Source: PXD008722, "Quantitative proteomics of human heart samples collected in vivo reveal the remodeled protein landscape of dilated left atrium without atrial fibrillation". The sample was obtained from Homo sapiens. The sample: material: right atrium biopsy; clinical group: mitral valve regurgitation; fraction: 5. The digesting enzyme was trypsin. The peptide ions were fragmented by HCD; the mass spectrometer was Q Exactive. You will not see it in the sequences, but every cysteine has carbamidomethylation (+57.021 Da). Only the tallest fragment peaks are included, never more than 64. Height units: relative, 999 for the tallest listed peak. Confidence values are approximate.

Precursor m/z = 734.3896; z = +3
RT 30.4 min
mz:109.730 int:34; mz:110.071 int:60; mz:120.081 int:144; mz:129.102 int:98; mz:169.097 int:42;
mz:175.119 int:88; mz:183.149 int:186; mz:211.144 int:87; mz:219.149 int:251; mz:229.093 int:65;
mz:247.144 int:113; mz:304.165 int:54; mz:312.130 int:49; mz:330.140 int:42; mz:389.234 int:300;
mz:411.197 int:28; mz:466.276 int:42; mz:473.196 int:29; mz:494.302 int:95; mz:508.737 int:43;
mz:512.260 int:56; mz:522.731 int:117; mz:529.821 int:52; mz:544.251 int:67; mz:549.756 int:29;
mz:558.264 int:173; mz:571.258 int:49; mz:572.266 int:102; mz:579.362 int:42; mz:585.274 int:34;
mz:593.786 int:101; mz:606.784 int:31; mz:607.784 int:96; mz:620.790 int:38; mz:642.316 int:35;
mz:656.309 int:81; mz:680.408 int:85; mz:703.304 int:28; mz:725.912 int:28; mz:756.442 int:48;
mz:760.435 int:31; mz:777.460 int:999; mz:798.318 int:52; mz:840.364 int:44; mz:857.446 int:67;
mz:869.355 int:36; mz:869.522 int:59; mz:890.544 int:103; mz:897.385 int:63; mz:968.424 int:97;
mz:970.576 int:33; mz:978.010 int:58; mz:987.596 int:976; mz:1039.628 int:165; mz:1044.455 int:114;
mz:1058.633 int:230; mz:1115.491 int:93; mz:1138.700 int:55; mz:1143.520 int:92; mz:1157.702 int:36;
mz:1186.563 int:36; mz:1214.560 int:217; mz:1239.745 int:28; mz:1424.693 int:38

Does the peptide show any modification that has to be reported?
No, there is none to report.

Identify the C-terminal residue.
Arginine, R.

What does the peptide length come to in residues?
The peptide is 19 residues long.

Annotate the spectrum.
{"y1 +R": 175.119, "y3 +YK": 466.276, "y4 +I": 579.362, "y5 +T": 680.408, "y6 +P": 777.460, "y6^2": 389.234, "y7 +L": 890.544, "y8 +P": 987.596, "y8^2": 494.302, "y9 +A": 1058.633, "y9^2": 529.821, "y10 +V": 1157.702, "y17^2": 978.010, "b2 +VF": 247.144, "b3 +G": 304.165, "b5 +AH": 512.260, "b9": 1044.455, "b9^2": 522.731, "b10 +V": 1143.520, "b10^2": 572.266, "b11 +A": 1214.560, "b11^2": 607.784, "b12^2 +P": 656.309, "b13 +L": 1424.693, "y6-17": 760.435, "y8-17": 970.576, "a2": 219.149, "a11": 1186.563, "internal AP": 169.097, "internal PL-28": 183.149, "internal PL": 211.144, "immonium H": 110.071, "immonium F": 120.081}

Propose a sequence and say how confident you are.
VFGAHKDCEVAPLPTIYKR - 0.99

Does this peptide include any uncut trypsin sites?
The count is 2, after K6 and K18.

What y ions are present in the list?
y1, y3, y4, y5, y6, y7, y8, y9, y10 and y17.

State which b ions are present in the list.
b2, b3, b5, b9, b10, b11, b12 and b13.